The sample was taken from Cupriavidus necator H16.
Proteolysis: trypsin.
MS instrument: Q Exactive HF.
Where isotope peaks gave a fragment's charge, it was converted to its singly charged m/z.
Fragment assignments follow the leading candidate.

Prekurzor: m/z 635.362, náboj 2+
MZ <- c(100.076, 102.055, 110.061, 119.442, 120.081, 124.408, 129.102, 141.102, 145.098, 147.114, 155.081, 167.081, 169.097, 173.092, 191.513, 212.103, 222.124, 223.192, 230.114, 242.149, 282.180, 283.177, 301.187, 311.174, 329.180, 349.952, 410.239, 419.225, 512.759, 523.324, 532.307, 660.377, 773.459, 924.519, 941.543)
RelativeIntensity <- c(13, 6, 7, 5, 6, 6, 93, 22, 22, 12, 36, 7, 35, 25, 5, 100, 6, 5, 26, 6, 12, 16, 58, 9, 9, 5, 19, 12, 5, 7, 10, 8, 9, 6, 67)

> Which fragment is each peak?
147.114 = y1 +K; 419.225 = y4 +NTG; 532.307 = y5 +I; 660.377 = y6 +Q; 773.459 = y7 +I; 941.543 = y9 +PA; 173.092 = b2 +AT; 230.114 = b3 +G; 329.180 = b4 +V; 129.102 = y1-H2O; 924.519 = y9-NH3; 155.081 = b2-H2O; 212.103 = b3-H2O; 311.174 = b4-H2O; 145.098 = a2; 301.187 = a4; 141.102 = int PA-CO; 169.097 = int PA; 242.149 = int IQ; 282.180 = int PAI; 410.239 = int PAIQ; 523.324 = int PAIQI

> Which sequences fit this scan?
* ATGVPAIQINTGK, probability 0.99

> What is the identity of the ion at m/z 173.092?
m/z: 173.092 | Ion: b2 | Description: the first 2 residues (AT), charge 1+

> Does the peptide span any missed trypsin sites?
The peptide contains none.

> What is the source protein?
Hydrogenase maturation factor HypB (hypB, P31902), residues 148 to 160.

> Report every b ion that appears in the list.
b2, b3 and b4.